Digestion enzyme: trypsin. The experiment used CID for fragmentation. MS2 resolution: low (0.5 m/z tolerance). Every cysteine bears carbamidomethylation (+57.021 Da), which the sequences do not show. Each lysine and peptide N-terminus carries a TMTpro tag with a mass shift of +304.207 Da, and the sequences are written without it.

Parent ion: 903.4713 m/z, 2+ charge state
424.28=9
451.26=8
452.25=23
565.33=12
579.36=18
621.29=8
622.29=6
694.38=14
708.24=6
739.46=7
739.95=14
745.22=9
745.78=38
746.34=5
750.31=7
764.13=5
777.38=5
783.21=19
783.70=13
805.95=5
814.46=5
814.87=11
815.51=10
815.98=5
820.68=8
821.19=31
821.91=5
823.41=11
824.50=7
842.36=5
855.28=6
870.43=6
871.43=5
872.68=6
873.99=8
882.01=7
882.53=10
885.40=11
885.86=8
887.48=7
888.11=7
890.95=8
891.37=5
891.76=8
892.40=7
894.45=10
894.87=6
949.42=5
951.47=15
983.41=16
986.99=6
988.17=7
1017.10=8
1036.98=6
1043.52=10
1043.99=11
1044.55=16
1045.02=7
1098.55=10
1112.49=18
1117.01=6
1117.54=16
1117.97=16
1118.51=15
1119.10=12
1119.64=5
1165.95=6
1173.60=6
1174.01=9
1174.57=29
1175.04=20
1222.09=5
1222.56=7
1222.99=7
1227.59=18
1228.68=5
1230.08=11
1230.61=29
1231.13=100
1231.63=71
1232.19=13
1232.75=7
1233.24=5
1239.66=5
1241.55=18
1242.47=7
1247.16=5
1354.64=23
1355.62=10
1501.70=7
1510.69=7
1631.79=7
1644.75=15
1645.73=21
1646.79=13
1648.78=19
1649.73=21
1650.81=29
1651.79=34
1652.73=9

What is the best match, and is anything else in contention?
FIEEQFEQYLR, 99%

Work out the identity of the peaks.
424.28 a1, 451.26 y3, 452.25 b1, 565.33 b2, 579.36 y4, 621.29 y9²⁺, 694.38 b3, 708.24 y5, 823.41 b4, 824.50 b4 isotope, 894.45 p-H2O²⁺, 951.47 b5, 983.41 y7, 1098.55 b6, 1112.49 y8, 1227.59 b7, 1228.68 b7 isotope, 1241.55 y9, 1242.47 y9 isotope, 1354.64 y10, 1501.70 b9-NH3, 1631.79 b10

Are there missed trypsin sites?
None were missed.

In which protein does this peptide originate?
Septin-1 (SEPTIN1, Q8WYJ6), residues 114 to 124.